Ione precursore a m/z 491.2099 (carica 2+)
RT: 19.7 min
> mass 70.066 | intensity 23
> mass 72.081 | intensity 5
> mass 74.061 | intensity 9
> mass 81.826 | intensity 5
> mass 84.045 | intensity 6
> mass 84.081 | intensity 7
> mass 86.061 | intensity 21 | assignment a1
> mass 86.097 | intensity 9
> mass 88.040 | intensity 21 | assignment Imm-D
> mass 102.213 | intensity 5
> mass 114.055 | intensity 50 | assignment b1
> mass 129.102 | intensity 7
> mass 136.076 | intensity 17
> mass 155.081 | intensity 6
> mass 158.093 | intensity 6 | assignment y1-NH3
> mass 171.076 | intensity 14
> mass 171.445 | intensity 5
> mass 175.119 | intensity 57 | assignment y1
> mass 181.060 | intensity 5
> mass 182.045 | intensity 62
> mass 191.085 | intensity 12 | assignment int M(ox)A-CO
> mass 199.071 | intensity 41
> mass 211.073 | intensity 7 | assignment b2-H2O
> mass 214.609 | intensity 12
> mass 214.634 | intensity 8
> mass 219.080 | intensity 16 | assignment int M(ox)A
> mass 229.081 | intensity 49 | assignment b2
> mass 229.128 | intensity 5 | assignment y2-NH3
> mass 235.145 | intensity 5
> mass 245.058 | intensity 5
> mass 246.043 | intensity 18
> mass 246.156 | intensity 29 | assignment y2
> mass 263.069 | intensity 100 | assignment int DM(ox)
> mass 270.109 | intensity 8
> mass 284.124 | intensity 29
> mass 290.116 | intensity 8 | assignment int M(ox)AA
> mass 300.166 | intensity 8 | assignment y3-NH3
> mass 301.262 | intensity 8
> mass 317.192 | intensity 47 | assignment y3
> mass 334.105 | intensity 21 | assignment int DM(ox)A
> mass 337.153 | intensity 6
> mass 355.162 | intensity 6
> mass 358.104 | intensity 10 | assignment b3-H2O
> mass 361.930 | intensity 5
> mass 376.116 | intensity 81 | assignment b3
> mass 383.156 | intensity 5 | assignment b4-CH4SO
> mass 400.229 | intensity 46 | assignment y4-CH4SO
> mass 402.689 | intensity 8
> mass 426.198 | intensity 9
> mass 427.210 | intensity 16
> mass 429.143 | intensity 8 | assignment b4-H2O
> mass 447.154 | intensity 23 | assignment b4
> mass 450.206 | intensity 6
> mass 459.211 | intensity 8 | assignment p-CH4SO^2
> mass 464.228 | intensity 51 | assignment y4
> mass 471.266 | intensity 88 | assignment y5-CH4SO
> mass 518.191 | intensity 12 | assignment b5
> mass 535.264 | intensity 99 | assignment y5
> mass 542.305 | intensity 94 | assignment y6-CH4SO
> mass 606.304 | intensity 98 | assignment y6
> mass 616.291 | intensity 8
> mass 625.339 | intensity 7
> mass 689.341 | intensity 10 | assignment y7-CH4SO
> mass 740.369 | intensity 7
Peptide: (ac)-ADM(ox)AAM(ox)AAR 99%
Modifications: acetylation on the N-terminus, oxidation on M3 and oxidation on M6; Calculated mass: 980.4056 Da; Error: -0.3 ppm; Matched intensity: 73%; From protein: Plasma membrane ATPase (PANT1444_LOCUS19068, A0A7S0I0Q1); Residues the ladder does not order: none

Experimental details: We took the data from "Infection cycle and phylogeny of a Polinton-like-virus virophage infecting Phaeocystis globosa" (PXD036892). Sample conditions: method: Q Exactive HF. The proteins were cleaved with trypsin. Fragmentation mode: HCD.